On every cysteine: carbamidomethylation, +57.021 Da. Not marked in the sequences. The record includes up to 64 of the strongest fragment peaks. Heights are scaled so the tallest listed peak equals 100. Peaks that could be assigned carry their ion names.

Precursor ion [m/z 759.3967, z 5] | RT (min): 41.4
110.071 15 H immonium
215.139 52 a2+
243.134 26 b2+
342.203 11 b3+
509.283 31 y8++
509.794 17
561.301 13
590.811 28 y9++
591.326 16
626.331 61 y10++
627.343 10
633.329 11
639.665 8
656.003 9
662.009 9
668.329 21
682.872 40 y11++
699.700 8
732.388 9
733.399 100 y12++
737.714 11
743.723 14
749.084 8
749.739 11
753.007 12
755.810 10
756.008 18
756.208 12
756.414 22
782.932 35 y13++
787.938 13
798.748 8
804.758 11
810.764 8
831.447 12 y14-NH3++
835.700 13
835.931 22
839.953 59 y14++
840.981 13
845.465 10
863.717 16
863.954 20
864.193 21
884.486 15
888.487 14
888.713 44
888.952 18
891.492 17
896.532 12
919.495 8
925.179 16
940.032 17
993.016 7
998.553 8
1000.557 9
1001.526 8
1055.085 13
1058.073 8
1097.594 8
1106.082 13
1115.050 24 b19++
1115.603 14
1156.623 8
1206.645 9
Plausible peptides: {"ELVLHYQHTSLVQHNDSLNVTLAYPVYAQQRR": "90%"}
Modifications: none; Chemical formula: C169H262N50O50; Calculated mass: 3791.9496 Da; Cleavages seen: 9 of 31; Protein match: Phosphatidylinositol 3-kinase regulatory subunit alpha (PIK3R1, P27986); Protein positions: 693-724; Measured neutral mass: 3791.947 Da

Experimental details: Source organism: Homo sapiens. Proteolysis was carried out with trypsin. The spectra were recorded with HCD fragmentation.